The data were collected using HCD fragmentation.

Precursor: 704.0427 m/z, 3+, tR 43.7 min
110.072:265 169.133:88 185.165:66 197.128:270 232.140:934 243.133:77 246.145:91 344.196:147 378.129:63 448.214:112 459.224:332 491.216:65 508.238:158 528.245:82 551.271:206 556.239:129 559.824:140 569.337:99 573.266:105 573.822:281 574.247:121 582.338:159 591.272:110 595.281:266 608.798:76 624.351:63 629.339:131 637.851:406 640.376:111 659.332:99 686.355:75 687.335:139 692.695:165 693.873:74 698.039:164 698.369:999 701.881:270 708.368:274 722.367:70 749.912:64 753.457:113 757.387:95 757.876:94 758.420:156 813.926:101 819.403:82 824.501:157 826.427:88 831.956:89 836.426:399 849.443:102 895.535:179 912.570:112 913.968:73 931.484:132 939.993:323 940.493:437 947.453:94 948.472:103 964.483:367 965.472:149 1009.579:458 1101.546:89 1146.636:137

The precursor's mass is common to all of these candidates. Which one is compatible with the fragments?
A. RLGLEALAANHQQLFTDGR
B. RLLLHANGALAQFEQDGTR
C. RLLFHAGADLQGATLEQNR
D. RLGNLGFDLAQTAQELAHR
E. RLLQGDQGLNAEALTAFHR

A
Looking at matched b and y ions, we get 21 for A, 2 for B, 1 for C, 1 for D and 1 for E.

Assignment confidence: 99%
Assignments: 698.369: parent-NH3^3+ | 232.140: y2 | 1009.579: b10 | 940.493: b17^2+ 13C | 637.851: b12^2+ | 836.426: y7 | 964.483: y8 | 939.993: b17^2+ | 573.822: b11^2+ | 708.368: y6 | 701.881: b13^2+ | 595.281: y5 | 110.072: immonium H | 551.271: y9^2+ | 895.535: b9 | 698.039: parent-H2O^3+ | 824.501: b8 | 758.420: b14^2+ | 1146.636: b11 | 931.484: b17-NH3^2+ | 629.339: b12-NH3^2+ | 753.457: b7 | 448.214: y4 | 640.376: b6 | 569.337: b5 | 947.453: y8-NH3 | 1101.546: y9 | 831.956: b15^2+ | 819.403: y7-NH3 | 243.133: int. LE | 749.912: b14-NH3^2+